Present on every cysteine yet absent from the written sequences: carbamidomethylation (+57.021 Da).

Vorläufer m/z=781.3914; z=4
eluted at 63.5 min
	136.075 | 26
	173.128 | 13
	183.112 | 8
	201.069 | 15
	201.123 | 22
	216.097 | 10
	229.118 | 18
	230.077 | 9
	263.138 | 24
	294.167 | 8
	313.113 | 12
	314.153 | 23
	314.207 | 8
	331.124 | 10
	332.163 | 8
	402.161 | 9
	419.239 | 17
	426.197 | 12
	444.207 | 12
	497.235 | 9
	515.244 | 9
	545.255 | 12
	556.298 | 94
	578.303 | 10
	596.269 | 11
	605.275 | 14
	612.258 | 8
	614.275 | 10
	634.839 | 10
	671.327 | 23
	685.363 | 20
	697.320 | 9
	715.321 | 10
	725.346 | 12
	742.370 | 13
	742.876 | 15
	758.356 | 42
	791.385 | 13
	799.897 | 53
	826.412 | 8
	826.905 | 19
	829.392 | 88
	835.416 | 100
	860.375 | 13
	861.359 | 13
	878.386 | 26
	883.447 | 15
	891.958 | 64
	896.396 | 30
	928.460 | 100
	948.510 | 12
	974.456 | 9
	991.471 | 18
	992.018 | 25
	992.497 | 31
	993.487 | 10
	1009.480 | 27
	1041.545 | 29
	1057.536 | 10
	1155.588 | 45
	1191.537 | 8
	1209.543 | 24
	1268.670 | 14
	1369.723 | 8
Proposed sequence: LDTNTSTYLMSLLANDTLNIVASDHRPF
Posterior probability: 99%
Could also be: -
Modified residues: none | Molecular formula: C136H216N36O46S | Calculated monoisotopic mass: 3121.5390 Da | Share of listed intensity explained: 85% | Bond coverage: 21 of 27 | Source protein: Dihydropyrimidinase-related protein 5 (DPYSL5, Q9BPU6) | Position in protein: 302-329 | Precursor neutral mass: 3121.536 Da
Fragment ions: 263.138 y2+; 419.239 y3+; 556.298 y4+; 671.327 y5+; 758.356 y6+; 829.392 y7+; 928.460 y8+; 1041.545 y9+; 1155.588 y10+; 578.303 y10++; 1268.670 y11+; 634.839 y11++; 1369.723 y12+; 685.363 y12++; 742.876 y13++; 799.897 y14++; 835.416 y15++; 891.958 y16++; 992.018 y18++; 1057.536 y19++; 229.118 b2+; 444.207 b4+; 545.255 b5+; 896.396 b8+; 1009.480 b9+; 791.385 y14-NH3++; 826.412 y15-H2O++; 826.905 y15-NH3++; 883.447 y16-NH3++; 426.197 b4-H2O+; 614.275 b6-H2O+; 715.321 b7-H2O+; 878.386 b8-H2O+; 991.471 b9-H2O+; 1209.543 b11-H2O+; 201.123 a2+; 216.097 TN internal; 230.077 ND internal; 294.167 HR internal; 313.113 DTN-H2O internal; 314.153 LMS-H2O internal; 314.207 SLL internal; 331.124 DTN internal; 332.163 LMS internal; 402.161 ANDT internal; 136.075 imm(Y)

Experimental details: Derived from Homo sapiens. Fragmentation mode: HCD.